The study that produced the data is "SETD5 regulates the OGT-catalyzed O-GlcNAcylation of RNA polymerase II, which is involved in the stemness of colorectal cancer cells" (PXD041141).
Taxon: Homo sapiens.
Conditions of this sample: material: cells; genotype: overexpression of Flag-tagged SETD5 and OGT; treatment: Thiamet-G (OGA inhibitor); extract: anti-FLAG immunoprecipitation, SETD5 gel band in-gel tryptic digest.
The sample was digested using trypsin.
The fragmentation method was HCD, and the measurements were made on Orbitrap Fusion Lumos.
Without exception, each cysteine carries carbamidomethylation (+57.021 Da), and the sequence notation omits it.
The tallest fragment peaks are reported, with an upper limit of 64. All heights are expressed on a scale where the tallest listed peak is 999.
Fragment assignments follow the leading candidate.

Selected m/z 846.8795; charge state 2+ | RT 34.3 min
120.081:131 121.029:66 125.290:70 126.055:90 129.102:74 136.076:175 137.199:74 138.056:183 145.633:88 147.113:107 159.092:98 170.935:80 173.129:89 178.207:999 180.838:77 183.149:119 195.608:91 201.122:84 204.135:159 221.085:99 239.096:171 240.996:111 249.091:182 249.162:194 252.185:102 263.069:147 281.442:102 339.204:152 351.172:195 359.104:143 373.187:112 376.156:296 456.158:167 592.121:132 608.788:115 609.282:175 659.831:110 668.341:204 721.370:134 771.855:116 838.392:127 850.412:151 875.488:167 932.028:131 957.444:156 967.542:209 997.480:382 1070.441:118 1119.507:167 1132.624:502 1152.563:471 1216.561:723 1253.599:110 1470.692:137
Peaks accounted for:
ion	m/z
y1 +K	147.113
y2 +G	204.135
y3 +M[Oxidation]	351.172
y9	1119.507
y10 +P	1216.561
y10(2+)	608.788
b3 +LDM[Oxidation]	376.156
y1-H2O	129.102
y10-CH4SO	1152.563
a2	201.122
immonium F	120.081
immonium Y	136.076
Interpretation: LDM[Oxidation]TPYTEDFLM[Oxidation]GK (0.90)
PTMs: oxidation on M3 and oxidation on M12
Calculated monoisotopic mass: 1691.7423 Da
Mass error: +1.3 ppm
Share of listed intensity explained: 28%
Protein match: Ubiquitin carboxyl-terminal hydrolase 34 (USP34, Q70CQ2)
Protein's organism: Homo sapiens
Measured neutral mass: 1691.744 Da
Order taken from the database: L1-M3, Y6-L11